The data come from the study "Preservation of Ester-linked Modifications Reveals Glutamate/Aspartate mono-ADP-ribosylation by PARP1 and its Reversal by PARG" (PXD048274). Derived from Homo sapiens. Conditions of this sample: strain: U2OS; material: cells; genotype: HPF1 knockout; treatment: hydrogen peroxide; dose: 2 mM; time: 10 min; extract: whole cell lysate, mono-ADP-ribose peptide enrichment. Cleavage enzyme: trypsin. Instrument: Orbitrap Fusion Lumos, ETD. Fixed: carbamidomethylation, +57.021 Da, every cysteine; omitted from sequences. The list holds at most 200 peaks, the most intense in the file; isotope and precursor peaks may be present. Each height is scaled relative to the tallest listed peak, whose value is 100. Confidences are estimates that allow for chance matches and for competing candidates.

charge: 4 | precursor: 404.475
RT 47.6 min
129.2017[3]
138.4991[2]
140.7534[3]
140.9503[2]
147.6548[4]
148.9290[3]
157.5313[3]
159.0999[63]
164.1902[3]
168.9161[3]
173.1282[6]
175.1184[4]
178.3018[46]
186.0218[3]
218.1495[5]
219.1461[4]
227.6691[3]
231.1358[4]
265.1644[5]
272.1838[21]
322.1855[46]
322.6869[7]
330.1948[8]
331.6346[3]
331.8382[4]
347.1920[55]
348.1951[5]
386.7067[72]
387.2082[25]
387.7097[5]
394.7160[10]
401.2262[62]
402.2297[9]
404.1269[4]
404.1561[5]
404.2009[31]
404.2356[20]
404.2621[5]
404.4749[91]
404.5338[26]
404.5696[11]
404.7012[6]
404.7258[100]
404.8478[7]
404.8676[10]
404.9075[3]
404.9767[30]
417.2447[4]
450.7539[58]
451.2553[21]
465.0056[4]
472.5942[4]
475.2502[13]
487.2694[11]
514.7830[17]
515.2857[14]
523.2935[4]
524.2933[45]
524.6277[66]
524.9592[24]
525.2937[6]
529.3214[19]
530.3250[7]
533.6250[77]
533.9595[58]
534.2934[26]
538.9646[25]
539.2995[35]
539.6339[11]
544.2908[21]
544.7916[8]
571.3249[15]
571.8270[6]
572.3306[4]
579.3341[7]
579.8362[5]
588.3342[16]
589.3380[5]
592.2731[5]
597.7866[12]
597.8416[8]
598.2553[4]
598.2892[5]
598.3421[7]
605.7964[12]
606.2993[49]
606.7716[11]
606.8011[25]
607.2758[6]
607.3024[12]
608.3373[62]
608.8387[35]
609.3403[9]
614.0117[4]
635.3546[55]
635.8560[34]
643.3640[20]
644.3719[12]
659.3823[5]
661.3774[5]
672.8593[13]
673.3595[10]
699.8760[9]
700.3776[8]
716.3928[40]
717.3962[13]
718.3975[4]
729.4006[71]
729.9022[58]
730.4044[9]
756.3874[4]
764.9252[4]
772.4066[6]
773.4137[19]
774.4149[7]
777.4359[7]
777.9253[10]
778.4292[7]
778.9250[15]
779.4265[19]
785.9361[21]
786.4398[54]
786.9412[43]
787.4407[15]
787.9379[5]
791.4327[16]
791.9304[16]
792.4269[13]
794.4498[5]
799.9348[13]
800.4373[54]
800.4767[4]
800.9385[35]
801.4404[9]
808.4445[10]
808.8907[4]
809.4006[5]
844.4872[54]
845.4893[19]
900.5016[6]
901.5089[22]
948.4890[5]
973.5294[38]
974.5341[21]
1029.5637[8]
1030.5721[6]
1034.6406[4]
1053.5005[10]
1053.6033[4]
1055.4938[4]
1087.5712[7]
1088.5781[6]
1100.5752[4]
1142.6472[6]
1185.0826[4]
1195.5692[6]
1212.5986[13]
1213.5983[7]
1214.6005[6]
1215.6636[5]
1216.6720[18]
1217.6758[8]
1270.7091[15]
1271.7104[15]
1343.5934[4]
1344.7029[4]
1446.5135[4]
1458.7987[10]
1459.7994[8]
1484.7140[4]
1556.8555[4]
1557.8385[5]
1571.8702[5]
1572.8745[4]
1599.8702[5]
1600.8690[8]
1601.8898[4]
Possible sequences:
  SLEQLQKENKELR, 0.99
Modified residues: none; Molecular formula: C68H119N21O24; Monoisotopic mass: 1613.8737 Da; Explained intensity: 51%; From protein: Nuclear mitotic apparatus protein 1 (NUMA1, Q14980); Species: Homo sapiens; Neutral mass: 1613.871 Da; Order taken from the database: S1-L2
Fragment assignments:
159.0999  z1
175.1184  y1
218.1495  c2
265.1644  z4++
272.1838  z2
322.1855  z5++
322.6869  z5++ iso1
347.1920  c3
348.1951  c3 iso1
386.7067  z6++
387.2082  z6++ iso1
387.7097  z6++ iso2
401.2262  z3
402.2297  z3 iso1
404.4749  precursor++++
417.2447  y3
450.7539  z7++
451.2553  z7++ iso1
475.2502  c4
487.2694  c8++
514.7830  z8++
515.2857  z8++ iso1
530.3250  z4+H
538.9646  precursor+++
539.2995  precursor+++ iso1
539.6339  precursor+++ iso2
544.2908  c9++
544.7916  c9++ iso1
571.3249  z9++
571.8270  z9++ iso1
572.3306  z9++ iso2
588.3342  c5
589.3380  c5 iso1
608.3373  c10++
608.8387  c10++ iso1
609.3403  c10++ iso2
635.3546  z10++
635.8560  z10++ iso1
643.3640  z5
644.3719  z5+H
659.3823  y5
672.8593  c11++
673.3595  c11++ iso1
699.8760  z11++
700.3776  z11++ iso1
716.3928  c6
717.3962  c6 iso1
718.3975  c6 iso2
729.4006  c12++
729.9022  c12++ iso1
730.4044  c12++ iso2
772.4066  z6
773.4137  z6+H
774.4149  z6+H iso1
844.4872  c7
845.4893  c7 iso1
900.5016  z7
901.5089  z7+H
973.5294  c8
974.5341  c8 iso1
1029.5637  z8+H
1030.5721  z8+H iso1
1087.5712  c9
1088.5781  c9 iso1
1142.6472  z9+H
1215.6636  c10
1270.7091  z10+H
1271.7104  z10+H iso1
1344.7029  c11